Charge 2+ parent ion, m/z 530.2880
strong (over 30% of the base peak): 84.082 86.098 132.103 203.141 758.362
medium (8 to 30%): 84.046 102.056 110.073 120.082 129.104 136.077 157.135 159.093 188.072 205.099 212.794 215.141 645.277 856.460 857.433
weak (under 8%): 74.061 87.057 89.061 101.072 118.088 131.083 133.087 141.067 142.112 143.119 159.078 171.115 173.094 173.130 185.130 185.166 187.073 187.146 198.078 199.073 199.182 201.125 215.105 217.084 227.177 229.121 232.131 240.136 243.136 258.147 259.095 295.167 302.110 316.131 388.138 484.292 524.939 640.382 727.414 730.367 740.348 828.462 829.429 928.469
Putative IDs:
1) KEEEELVAL [firm]
Formula: C46H78N10O18
Monoisotopic mass: 1058.5496 Da
Mass error: +11.2 ppm
Intensity explained: 56%
Neutral mass: 1058.561 Da
Residues the ladder does not order: K1-E2
Ion assignments: 84.05 Imm-E-H2O, 84.08 Imm-K-NH3, 86.10 Imm-L/I, 102.06 Imm-E, 132.10 y1, 143.12 internal VA-CO, 171.12 internal VA, 185.13 y2-H2O, 203.14 y2, 215.14 internal EL-CO, 240.14 b2-H2O, 243.14 internal EL, 258.15 b2, 259.10 internal EE, 388.14 internal EEE, 645.28 b5, 730.37 a6, 740.35 b6-H2O, 758.36 b6, 829.43 a7, 857.43 b7, 928.47 b8

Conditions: The sample was taken from Homo sapiens. Experimental condition: strain: HAP1; material: cultured cells; extract: HLA class I immunopeptides (W6/32 immunoprecipitation). Take into account that no protease digestion was applied to these peptides. Instrument and fragmentation method: Q Exactive HF, HCD.